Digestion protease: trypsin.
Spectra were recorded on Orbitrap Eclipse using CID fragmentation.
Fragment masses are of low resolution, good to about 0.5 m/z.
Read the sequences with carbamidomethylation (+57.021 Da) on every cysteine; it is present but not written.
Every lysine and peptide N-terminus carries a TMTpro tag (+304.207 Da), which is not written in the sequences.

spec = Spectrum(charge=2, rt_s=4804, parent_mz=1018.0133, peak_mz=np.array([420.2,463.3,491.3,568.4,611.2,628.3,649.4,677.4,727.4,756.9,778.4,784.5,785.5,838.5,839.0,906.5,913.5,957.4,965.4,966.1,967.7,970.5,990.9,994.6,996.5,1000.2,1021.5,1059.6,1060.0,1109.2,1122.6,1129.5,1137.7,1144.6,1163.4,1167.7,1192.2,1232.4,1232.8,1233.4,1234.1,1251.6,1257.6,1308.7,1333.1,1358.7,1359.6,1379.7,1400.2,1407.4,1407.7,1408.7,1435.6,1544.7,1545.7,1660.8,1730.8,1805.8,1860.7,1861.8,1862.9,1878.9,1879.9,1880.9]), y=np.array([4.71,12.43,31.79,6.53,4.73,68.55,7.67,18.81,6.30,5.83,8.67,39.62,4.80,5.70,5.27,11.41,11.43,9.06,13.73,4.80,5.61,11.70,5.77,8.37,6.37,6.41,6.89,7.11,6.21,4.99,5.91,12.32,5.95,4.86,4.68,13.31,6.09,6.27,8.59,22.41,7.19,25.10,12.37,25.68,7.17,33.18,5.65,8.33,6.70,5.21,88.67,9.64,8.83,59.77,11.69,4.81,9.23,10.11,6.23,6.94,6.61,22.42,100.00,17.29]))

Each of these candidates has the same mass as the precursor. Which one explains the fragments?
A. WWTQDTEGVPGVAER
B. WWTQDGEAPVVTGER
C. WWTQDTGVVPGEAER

Answer: A, WWTQDTEGVPGVAER. Matched fragment ions of the b and y series: 19 for A, 12 for B and 14 for C.

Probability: 0.99
Peak annotations: 463.3 (a1); 491.3 (b1); 611.2 (y6-NH3); 628.3 (y6); 649.4 (a2); 677.4 (b2); 727.4 (y7); 778.4 (b3); 784.5 (y8); 785.5 (y8 iso1); 906.5 (b4); 913.5 (y9); 996.5 (y10-H2O); 1021.5 (b5); 1122.6 (b6); 1129.5 (y11); 1251.6 (b7); 1257.6 (y12); 1308.7 (b8); 1358.7 (y13); 1359.6 (y13 iso1); 1379.7 (a9); 1407.7 (b9); 1408.7 (b9 iso1); 1544.7 (y14); 1545.7 (y14 iso1); 1660.8 (b12)